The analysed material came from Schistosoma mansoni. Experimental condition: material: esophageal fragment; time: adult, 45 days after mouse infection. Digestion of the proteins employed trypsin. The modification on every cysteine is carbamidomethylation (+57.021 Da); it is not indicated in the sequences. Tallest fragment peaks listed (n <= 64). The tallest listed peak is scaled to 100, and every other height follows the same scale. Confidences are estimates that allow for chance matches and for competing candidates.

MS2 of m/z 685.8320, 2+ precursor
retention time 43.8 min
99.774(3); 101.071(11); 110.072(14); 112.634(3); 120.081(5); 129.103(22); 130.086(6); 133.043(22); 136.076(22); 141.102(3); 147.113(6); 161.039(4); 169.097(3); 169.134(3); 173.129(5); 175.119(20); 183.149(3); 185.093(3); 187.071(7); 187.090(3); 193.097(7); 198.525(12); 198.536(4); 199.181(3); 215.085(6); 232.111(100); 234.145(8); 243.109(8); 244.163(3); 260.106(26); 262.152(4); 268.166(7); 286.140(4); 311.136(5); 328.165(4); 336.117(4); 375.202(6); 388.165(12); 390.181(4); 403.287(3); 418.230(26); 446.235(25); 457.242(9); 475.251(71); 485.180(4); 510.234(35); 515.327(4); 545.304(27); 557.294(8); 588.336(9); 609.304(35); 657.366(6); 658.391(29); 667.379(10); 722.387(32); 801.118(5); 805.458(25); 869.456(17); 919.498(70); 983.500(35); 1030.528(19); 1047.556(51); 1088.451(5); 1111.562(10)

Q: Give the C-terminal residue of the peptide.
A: The residue is arginine (R).

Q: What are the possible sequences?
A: CVQNFLVTM[+15.9949]SR
Reliability: 0.99

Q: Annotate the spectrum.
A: 101.071 is imm(Q), 120.081 is imm(F), 133.043 is a1, 175.119 is y1, 232.111 is a2, 260.106 is b2, 262.152 is y2, 375.202 is internal-NFL, 388.165 is b3, 446.235 is y4-CH4SO, 485.180 is b4-NH3, 510.234 is y4, 545.304 is y5-CH4SO, 609.304 is y5, 658.391 is y6-CH4SO, 722.387 is y6, 805.458 is y7-CH4SO, 869.456 is y7, 919.498 is y8-CH4SO, 983.500 is y8, 1047.556 is y9-CH4SO, 1111.562 is y9

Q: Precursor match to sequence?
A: Taking 685.8314 as the calculated m/z, the error equals +0.9 ppm.

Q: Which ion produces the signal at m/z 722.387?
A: The m/z 722.387 peak is y6, meaning the last 6 residues (LVTMSR), charge 1+.

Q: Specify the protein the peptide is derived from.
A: MICOS complex subunit MIC19 (A0A3Q0KFK5), residues 141 to 151.